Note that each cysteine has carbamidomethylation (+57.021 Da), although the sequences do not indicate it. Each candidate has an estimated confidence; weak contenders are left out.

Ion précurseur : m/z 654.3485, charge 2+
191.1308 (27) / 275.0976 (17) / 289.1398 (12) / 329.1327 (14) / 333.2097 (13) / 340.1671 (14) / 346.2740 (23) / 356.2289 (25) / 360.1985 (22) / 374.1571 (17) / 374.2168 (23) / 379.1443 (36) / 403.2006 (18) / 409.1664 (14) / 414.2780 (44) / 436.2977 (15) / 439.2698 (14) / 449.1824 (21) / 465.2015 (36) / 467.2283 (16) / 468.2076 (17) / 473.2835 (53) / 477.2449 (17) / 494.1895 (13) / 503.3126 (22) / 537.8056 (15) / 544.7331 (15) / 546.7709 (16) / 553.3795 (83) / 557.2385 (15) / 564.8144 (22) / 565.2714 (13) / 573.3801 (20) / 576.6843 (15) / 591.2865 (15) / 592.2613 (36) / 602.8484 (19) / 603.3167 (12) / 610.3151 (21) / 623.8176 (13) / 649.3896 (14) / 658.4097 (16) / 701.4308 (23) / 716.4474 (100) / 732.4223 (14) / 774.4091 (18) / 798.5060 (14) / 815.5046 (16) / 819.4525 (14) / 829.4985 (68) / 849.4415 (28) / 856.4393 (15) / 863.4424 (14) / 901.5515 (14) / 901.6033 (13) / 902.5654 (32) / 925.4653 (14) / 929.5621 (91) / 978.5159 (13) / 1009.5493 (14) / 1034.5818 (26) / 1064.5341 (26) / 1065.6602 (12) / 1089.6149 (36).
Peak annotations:
- 553.3795: y5
- 716.4474: y6 +Y
- 815.5046: y7 +V
- 929.5621: y8 +N
- 379.1443: b3 +AFC
- 592.2613: b5 +NV
- 1064.5341: b9
- 610.3151: y10-NH3++
- 360.1985: int VYP
- 473.2835: int VYPL
Assignment: AFCNVYPLVPK
ID confidence: 0.99
Could also be: none
Modifications: only the fixed ones
Calculated monoisotopic mass: 1306.6744 Da
Mass error: +6.2 ppm
Matched intensity: 32%
Cleavages seen: 5 of 10
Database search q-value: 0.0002

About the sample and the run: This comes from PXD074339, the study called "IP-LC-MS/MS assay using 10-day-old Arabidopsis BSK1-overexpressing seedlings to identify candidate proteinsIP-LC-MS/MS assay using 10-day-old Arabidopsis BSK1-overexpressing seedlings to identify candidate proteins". Taxonomy: Arabidopsis thaliana. The proteins were cleaved with trypsin. The instrument was timsTOF Pro, and the fragmentation method was CID.